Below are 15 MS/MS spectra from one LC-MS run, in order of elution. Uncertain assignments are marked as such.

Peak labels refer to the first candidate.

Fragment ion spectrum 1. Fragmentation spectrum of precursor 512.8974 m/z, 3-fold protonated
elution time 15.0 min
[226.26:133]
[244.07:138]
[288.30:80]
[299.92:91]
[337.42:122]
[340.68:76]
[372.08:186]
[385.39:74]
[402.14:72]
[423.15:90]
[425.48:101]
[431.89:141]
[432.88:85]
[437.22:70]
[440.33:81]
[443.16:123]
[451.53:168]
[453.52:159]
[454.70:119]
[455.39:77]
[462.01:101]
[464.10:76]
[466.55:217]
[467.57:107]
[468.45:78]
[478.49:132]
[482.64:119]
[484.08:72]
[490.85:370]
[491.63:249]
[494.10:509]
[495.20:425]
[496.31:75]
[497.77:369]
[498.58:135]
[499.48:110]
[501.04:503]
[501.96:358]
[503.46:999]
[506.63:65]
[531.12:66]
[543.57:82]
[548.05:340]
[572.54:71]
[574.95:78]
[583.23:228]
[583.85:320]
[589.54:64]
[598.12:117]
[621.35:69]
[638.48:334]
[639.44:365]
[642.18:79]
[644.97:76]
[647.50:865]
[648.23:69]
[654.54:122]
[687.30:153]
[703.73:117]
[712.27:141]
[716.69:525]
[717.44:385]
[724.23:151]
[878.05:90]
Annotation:
402.14 → y7++
548.05 → y10++ +GPH
583.23 → y11++ +A
647.50 → y12++ +Q
712.27 → y13++ +E
244.07 → b2+ +NE
372.08 → b3+ +Q
443.16 → b4+ +A
638.48 → b12++
440.33 → b8-H2O++
Candidate: NEQAGPHYASGYSR 50%
Precursor neutral mass: 1535.670 Da

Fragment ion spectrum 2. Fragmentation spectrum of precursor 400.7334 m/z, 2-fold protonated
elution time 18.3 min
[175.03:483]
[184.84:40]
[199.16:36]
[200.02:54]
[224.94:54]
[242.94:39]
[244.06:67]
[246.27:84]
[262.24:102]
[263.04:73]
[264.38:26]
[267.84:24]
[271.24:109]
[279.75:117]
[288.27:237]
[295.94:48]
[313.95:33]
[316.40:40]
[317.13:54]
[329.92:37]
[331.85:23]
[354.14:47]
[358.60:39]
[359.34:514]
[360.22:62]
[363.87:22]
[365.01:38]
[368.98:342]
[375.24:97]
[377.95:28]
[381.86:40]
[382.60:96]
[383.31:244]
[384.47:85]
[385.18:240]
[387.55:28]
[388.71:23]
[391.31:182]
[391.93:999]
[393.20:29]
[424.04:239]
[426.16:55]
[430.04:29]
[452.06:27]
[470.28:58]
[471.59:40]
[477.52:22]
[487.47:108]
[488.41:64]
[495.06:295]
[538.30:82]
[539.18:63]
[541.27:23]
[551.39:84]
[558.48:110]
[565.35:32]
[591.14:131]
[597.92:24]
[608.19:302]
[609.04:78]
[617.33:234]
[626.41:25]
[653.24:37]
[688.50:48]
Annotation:
175.03 → y1+ +R
288.27 → y2+ +I
359.34 → y3+ +A
487.47 → y4+ +Q
558.48 → y5+ +A
279.75 → y5++
626.41 → b6+
271.24 → y2-NH3+
391.93 → prec-H2O++
360.22 → y3+ isotope
Candidate: ELAQAIR 75%
Precursor neutral mass: 799.452 Da

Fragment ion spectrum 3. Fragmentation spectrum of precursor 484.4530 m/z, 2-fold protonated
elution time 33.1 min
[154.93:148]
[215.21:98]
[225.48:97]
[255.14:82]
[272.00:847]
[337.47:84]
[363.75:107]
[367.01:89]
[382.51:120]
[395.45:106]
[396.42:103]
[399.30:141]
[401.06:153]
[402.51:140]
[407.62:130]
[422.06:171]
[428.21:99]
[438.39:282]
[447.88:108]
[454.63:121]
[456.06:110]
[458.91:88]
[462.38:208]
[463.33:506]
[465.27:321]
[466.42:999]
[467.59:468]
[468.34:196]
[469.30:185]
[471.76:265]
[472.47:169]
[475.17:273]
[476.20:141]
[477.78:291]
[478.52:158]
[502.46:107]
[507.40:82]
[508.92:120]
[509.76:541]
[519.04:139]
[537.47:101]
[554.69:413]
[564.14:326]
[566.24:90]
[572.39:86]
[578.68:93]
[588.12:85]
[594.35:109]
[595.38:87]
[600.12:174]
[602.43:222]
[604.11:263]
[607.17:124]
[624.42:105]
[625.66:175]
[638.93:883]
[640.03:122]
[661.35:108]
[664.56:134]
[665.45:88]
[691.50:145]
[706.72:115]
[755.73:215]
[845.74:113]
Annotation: no ion series assigned
Candidate: unidentified
Precursor neutral mass: 966.891 Da

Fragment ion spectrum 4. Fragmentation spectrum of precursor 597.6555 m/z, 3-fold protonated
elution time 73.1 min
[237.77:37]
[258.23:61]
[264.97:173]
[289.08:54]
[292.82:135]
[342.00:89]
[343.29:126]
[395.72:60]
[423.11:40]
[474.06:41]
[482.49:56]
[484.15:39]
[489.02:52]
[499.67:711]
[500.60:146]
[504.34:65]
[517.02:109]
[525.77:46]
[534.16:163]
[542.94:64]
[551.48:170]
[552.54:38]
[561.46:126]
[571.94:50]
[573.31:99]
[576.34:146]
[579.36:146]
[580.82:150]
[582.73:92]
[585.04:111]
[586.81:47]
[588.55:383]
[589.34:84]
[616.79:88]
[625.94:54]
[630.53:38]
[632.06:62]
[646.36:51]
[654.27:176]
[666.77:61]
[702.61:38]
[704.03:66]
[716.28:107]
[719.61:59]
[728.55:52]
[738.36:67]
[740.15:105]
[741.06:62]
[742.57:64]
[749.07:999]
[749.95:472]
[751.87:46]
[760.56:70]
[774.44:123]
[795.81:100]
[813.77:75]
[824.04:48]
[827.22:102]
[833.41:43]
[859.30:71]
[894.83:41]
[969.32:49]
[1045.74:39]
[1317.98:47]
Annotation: no ion series assigned
Candidate: not identified
Precursor neutral mass: 1789.945 Da

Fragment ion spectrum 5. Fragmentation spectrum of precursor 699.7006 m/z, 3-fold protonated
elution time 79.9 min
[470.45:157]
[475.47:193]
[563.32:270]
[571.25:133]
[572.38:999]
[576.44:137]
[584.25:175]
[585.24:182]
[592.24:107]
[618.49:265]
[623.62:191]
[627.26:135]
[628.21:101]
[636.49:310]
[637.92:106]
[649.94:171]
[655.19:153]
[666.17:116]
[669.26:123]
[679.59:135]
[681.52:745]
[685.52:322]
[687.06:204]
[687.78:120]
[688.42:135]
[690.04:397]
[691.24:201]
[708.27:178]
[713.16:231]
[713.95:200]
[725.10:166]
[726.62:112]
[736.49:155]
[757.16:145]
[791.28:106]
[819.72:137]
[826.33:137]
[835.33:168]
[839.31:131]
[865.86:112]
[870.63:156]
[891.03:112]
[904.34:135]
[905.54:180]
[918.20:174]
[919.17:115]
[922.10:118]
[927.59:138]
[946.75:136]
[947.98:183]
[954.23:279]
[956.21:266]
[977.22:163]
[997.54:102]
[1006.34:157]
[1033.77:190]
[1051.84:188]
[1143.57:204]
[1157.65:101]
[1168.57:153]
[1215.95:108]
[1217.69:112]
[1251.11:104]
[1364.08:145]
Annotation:
1143.57 → y11+
572.38 → y11++
636.49 → y12++ +Q
757.16 → y15++ +AGL
585.24 → b5+
826.33 → b8+ +AGL
891.03 → b17++
Candidate: DLKIDAGLQPADEDTVVAAR 90%
Mods: none
Elemental formula: C89H149N25O33
Intensity explained: 17%
Bond coverage: 4 of 19
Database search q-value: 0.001
Precursor neutral mass: 2096.080 Da

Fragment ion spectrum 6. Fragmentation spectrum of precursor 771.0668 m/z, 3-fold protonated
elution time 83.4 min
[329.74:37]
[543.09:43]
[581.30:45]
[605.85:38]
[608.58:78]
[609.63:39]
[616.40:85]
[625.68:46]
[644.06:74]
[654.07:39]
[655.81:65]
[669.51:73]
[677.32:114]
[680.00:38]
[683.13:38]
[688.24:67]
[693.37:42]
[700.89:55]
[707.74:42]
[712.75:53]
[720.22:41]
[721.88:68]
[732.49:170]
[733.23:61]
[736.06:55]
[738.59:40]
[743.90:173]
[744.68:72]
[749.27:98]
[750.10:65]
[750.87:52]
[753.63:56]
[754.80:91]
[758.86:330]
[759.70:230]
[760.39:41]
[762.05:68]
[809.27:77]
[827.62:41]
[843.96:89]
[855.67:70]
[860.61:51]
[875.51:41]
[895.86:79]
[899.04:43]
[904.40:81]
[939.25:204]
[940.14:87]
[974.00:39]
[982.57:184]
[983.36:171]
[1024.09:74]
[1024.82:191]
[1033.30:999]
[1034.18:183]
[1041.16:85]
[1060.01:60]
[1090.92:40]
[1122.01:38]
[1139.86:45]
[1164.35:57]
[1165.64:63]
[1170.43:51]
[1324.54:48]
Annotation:
939.25 → y18++
982.57 → y19++ +S
1033.30 → y20++ +T
758.86 → b15-NH3++
Candidate: VM(+15.99)TSSSSPGIALKQEGIGYITR 90%
Mods: oxidation on M2
Elemental formula: C99H167N27O34S
Intensity explained: 29%
Bond coverage: 3 of 21
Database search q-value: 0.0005
Precursor neutral mass: 2310.179 Da

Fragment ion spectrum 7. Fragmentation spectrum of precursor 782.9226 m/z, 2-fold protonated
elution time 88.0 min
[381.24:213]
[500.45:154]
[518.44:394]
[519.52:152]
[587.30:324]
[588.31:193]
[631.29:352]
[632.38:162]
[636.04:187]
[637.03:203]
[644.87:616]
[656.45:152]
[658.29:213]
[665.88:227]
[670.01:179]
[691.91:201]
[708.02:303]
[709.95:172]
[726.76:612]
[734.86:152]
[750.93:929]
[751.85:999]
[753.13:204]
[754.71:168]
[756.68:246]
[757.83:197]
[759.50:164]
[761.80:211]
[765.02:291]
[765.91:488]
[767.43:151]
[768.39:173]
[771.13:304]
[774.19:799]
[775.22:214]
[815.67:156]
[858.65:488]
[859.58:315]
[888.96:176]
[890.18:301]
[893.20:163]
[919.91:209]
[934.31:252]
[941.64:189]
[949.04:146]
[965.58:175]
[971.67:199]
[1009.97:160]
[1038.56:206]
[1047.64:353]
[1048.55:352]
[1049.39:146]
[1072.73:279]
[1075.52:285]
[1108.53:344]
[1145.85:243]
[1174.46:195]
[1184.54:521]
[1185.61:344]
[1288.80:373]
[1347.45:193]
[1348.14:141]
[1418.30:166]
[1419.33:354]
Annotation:
381.24 → y3+ +YAK
518.44 → y4+ +H
631.29 → y5+ +I
858.65 → y7+ +NI
971.67 → y8+ +L
1072.73 → y9+ +T
587.30 → y10++ +T
1288.80 → y11+ +D
644.87 → y11++
726.76 → y12++ +Y
1047.64 → b9+
1184.54 → b10+ +H
500.45 → y4-H2O+
774.19 → prec-H2O++
519.52 → y4+ isotope
632.38 → y5+ isotope
859.58 → y7+ isotope
1185.61 → b10+ isotope
Candidate: IYDTTLNIIHYAK 99%
Mods: none
Elemental formula: C73H113N17O21
Intensity explained: 37%
Bond coverage: 9 of 12
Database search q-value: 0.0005
Precursor neutral mass: 1563.831 Da

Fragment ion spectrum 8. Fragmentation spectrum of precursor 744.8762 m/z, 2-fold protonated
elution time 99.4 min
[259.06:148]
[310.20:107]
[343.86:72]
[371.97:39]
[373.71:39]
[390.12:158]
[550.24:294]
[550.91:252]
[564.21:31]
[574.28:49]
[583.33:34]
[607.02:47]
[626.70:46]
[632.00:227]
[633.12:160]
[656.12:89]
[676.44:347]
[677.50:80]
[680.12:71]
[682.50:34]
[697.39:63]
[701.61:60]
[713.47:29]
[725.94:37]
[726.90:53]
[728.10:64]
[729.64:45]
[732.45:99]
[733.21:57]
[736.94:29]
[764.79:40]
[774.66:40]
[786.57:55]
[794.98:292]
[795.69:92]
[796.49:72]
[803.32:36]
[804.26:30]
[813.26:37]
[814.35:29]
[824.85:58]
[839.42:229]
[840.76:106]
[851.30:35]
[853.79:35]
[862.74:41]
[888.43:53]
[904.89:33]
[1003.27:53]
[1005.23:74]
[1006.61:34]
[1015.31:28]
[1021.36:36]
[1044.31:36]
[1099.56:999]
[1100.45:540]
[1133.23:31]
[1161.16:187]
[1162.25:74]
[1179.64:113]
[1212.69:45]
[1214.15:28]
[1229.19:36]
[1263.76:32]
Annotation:
310.20 → y2+ +YK
676.44 → y6+
839.42 → y7+ +Y
1099.56 → y9+ +PY
550.24 → y9++
1212.69 → y10+ +I
607.02 → y10++
390.12 → b3+ +EM(+15.99)I
813.26 → b6+ +PYY
1179.64 → b10+
259.06 → b2-H2O+
677.50 → y6+ isotope
1100.45 → y9+ isotope
Candidate: EM(+15.99)IPYYPLGVYK 99%
Mods: oxidation on M2
Elemental formula: C72H105N13O19S
Intensity explained: 48%
Bond coverage: 5 of 11
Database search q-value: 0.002
Precursor neutral mass: 1487.738 Da

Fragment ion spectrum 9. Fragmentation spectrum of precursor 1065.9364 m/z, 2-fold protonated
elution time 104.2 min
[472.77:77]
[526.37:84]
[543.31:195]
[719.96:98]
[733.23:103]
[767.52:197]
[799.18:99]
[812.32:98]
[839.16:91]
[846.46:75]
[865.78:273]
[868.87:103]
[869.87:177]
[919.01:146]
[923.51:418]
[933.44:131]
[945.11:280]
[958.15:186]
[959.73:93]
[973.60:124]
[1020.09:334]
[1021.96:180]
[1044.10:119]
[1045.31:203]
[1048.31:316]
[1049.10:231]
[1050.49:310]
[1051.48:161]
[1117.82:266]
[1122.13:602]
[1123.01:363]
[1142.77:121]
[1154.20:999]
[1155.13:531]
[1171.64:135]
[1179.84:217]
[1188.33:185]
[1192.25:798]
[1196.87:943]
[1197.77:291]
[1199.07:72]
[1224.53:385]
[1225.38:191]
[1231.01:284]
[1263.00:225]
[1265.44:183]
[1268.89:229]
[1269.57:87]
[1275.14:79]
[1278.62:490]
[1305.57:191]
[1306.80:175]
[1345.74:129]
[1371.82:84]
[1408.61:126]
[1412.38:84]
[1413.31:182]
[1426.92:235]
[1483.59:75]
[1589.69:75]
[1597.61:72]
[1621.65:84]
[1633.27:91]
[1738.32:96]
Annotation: no ion series assigned
Candidate: no peptide assigned
Precursor neutral mass: 2129.858 Da

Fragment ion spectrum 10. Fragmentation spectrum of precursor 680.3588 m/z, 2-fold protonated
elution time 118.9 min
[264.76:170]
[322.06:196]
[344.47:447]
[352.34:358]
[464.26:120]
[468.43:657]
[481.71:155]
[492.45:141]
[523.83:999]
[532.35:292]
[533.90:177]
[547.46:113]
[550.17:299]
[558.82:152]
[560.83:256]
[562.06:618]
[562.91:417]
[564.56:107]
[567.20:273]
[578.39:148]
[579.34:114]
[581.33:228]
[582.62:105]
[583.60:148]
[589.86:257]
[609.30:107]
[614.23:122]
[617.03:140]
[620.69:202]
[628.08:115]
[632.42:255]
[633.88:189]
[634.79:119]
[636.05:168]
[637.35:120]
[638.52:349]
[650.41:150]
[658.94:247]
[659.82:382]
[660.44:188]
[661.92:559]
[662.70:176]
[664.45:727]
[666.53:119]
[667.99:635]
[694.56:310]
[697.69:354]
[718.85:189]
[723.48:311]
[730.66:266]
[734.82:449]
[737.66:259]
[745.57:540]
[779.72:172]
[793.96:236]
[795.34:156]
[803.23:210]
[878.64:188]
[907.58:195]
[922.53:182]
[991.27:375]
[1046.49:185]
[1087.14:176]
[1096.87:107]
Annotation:
322.06 → y2+ +M(+15.99)R
567.20 → y4+ +NM
878.64 → y7+ +VIV
1046.49 → y9+ +PA
523.83 → y9++
581.33 → b6+
694.56 → b7+ +I
907.58 → b9+ +VN
550.17 → y4-NH3+
464.26 → b5-H2O+
Candidate: AELPAVIVNMM(+15.99)R 75%; or AELPAVIVNM(+15.99)MR 25%
Same sequence; the site is what is uncertain.
Precursor neutral mass: 1358.703 Da

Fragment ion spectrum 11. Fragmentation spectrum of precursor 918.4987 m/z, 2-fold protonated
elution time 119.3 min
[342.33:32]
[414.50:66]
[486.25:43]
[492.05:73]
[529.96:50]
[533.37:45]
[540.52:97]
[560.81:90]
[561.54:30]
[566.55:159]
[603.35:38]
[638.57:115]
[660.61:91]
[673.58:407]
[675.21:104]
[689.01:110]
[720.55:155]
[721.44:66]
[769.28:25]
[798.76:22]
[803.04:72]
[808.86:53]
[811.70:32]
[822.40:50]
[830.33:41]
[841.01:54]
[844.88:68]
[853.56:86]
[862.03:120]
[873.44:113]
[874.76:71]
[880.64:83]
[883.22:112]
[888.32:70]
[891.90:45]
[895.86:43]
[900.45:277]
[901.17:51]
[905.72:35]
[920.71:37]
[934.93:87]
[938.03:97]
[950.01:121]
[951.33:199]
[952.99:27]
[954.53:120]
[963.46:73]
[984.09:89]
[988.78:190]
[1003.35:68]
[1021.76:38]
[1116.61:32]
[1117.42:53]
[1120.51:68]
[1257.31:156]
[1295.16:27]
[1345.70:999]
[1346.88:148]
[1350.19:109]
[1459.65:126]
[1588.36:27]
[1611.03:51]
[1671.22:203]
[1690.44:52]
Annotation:
720.55 → y6+
1120.51 → y10+
560.81 → y10++
1345.70 → y13+ +PGA
673.58 → y13++
1116.61 → b11+
1459.65 → b14+ +PVF
721.44 → y6+ isotope
1346.88 → y13+ isotope
Candidate: TFELPGAVTSLPVFETK 30%
Precursor neutral mass: 1834.983 Da

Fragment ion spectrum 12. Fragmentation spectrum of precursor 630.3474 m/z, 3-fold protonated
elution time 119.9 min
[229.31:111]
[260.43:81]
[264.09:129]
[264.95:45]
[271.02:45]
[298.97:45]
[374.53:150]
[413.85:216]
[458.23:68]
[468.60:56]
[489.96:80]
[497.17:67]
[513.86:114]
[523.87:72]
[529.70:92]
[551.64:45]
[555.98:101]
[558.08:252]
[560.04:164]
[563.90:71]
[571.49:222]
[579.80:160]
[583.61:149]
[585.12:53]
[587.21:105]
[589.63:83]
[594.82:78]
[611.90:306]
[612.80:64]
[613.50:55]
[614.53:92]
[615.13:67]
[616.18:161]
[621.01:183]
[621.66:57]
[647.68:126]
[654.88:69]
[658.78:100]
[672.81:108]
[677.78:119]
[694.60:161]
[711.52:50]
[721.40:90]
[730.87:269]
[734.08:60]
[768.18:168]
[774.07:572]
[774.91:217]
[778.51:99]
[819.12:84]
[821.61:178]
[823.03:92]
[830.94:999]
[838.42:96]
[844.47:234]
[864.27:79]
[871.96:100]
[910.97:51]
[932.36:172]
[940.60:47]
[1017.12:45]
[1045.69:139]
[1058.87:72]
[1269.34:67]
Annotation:
260.43 → y2+ +LK
374.53 → y3+ +N
844.47 → y8+
778.51 → y15++
932.36 → b9+
1045.69 → b10+ +L
940.60 → y9-NH3+
229.31 → b2-H2O+
871.96 → b17++ or y17++
Candidate: FVSLTAAELLGENIGNLK 99%
Mods: none
Elemental formula: C85H141N21O27
Intensity explained: 13%
Bond coverage: 5 of 17
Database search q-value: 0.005
Precursor neutral mass: 1888.020 Da

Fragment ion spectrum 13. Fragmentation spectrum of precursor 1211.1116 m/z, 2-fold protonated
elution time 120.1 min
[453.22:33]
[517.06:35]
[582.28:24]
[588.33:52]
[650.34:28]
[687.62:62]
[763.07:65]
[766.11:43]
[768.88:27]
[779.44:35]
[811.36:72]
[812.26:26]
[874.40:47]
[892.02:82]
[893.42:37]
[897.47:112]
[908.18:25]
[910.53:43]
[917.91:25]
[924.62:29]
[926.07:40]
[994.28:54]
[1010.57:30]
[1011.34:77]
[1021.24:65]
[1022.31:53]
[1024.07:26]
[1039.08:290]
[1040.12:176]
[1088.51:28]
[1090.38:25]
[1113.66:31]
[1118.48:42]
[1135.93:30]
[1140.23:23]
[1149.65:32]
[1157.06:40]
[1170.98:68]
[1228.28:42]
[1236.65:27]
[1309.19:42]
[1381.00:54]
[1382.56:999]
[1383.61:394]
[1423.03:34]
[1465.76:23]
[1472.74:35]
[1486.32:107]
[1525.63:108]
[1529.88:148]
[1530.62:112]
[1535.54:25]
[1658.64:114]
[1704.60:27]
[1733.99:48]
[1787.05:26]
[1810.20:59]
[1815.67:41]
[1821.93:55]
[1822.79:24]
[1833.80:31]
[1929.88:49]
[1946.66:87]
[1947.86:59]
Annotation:
588.33 → y6+
897.47 → y9+ +PIV
1113.66 → y11+ +DT
1382.56 → y14+ +PGD
1529.88 → y15+ +F
1658.64 → y16+ +E
1821.93 → y17+ +Y
763.07 → b6+
892.02 → b7+ +E
1039.08 → b8+ +F
1833.80 → b16+
1946.66 → b17+ +I
453.22 → b4-H2O+
582.28 → b5-H2O+
874.40 → b7-H2O+
1021.24 → b8-H2O+
1118.48 → b9-H2O+
1815.67 → b16-H2O+
1011.34 → a8+
1022.31 → b8-H2O+ isotope
1040.12 → b8+ isotope
1383.61 → y14+ isotope
1822.79 → y17+ isotope
1947.86 → b17+ isotope
Candidate: ELLDEYEFPGDDTPIVIGSALK 99%
Mods: none
Elemental formula: C110H169N23O38
Intensity explained: 65%
Bond coverage: 8 of 21
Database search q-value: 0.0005
Precursor neutral mass: 2420.209 Da

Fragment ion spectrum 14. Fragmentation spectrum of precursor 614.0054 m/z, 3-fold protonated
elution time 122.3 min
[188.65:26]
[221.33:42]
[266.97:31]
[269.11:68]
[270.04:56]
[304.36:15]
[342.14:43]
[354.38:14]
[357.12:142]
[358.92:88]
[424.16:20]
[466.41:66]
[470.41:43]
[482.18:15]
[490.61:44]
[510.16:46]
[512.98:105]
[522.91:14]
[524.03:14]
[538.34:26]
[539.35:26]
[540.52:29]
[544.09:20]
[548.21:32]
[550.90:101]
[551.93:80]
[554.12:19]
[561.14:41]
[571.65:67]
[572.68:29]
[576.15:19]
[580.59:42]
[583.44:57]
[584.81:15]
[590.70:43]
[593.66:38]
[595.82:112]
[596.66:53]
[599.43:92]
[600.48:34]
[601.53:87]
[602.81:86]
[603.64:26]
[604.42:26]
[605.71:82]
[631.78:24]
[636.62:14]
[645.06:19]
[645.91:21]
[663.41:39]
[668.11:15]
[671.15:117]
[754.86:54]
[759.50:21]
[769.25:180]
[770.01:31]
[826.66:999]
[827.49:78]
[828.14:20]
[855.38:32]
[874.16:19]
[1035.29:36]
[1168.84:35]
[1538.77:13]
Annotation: no ion series assigned
Candidate: no confident match
Precursor neutral mass: 1838.994 Da

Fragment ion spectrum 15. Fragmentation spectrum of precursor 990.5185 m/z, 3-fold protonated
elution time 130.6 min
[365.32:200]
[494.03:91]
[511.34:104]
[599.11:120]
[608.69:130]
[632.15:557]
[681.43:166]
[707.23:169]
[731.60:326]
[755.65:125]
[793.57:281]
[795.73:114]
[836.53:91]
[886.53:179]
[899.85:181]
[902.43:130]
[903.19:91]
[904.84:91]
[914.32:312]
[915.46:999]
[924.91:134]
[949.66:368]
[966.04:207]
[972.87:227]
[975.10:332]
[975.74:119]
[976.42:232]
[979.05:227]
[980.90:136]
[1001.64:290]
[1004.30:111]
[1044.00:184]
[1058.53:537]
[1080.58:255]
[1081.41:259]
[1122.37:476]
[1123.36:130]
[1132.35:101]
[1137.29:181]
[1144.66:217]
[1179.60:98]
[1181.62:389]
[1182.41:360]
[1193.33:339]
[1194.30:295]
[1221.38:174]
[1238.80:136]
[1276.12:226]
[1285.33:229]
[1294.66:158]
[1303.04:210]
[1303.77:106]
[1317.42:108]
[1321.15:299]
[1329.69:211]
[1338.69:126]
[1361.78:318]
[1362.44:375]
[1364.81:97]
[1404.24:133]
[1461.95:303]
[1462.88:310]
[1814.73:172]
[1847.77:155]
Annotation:
494.03 → y4+
707.23 → y6+ +VN
511.34 → y9++ +ADQ
1122.37 → y10+ +T
1221.38 → y11+ +V
1461.95 → b15+
731.60 → b15++
1847.77 → b19+
924.91 → b19++
975.10 → b20++ +T
1132.35 → b23++ +ADQ
1181.62 → b24++ +V
1303.04 → b26++ +NE
1338.69 → b27++ +A
1004.30 → y9-NH3+
915.46 → b19-H2O++
966.04 → b20-H2O++
1001.64 → b21-H2O++
1238.80 → b25++ or y24++
1362.44 → y13-NH3+ or b14+
1123.36 → y10+ isotope
1462.88 → b15+ isotope
Candidate: VPVPTGSLTQLVAVVEGTVTADQVNEAM(+15.99)K 90%
Mods: oxidation on M28
Elemental formula: C128H217N33O45S
Intensity explained: 39%
Bond coverage: 9 of 28
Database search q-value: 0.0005
Precursor neutral mass: 2968.534 Da

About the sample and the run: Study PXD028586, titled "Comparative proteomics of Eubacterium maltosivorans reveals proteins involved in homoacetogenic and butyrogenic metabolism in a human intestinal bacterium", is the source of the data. This one is from Eubacterium maltosivorans. Eubacterium maltosivorans, a human intestinal acetogen, was grown on lactate plus acetate, on H2/CO2, or on glucose to find proteins involved in lactate use and in the Wood-Ljungdahl pathway. Cell proteomes from each growth condition (three biological replicates each) were compared. Recorded for this sample: material: cells; time: late exponential phase. Digestion: trypsin. Run on LTQ Orbitrap, fragmented with CID. Fragment tolerance: 0.5 m/z.